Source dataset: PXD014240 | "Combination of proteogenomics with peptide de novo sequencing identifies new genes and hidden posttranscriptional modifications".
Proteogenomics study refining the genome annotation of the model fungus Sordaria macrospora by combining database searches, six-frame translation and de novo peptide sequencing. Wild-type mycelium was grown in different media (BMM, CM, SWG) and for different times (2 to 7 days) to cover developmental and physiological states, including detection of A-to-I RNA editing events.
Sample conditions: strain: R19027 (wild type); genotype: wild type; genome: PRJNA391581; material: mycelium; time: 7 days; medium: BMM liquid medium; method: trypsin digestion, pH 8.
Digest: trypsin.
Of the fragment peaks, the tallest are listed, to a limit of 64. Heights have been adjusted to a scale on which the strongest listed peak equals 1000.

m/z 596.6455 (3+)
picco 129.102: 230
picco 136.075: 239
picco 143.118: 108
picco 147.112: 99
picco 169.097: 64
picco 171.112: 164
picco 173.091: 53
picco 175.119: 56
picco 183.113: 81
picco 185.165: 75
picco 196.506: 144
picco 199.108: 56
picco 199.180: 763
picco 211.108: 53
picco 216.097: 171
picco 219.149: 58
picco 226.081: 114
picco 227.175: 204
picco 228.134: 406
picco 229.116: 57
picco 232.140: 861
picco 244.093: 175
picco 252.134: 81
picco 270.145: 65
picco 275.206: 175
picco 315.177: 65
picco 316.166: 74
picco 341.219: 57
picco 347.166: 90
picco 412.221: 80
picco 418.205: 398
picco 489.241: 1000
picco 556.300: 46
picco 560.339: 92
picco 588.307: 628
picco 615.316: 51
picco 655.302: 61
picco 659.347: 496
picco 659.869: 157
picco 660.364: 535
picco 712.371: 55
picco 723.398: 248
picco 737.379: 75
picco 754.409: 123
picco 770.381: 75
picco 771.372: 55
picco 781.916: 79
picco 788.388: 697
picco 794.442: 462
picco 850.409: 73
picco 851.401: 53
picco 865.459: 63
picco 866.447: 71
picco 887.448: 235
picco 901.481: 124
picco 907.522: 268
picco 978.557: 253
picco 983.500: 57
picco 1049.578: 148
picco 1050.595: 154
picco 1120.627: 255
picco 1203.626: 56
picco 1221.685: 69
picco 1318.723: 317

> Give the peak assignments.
{"175.12": "y1 +R", "232.14": "y2 +G", "347.17": "y3 +D", "418.21": "y4 +A", "489.24": "y5 +A", "588.31": "y6 +V", "659.35": "y7 +A", "788.39": "y8 +E", "887.45": "y9 +V", "228.13": "b2 +LN", "341.22": "b3 +L", "754.41": "b8", "901.48": "b9 +F", "770.38": "y8-H2O", "771.37": "y8-NH3", "211.11": "b2-NH3", "737.38": "b8-NH3", "143.12": "internal LG-CO", "169.10": "internal PA", "171.11": "internal LG", "199.11": "internal TP", "229.12": "internal VE", "244.09": "internal ADG", "252.13": "internal TPA-H2O", "270.15": "internal TPA", "316.17": "internal PAF", "615.32": "internal PAFVEA"}

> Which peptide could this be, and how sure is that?
LNLGSTPAFVEAVAADGR (99%)

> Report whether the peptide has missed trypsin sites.
It has none.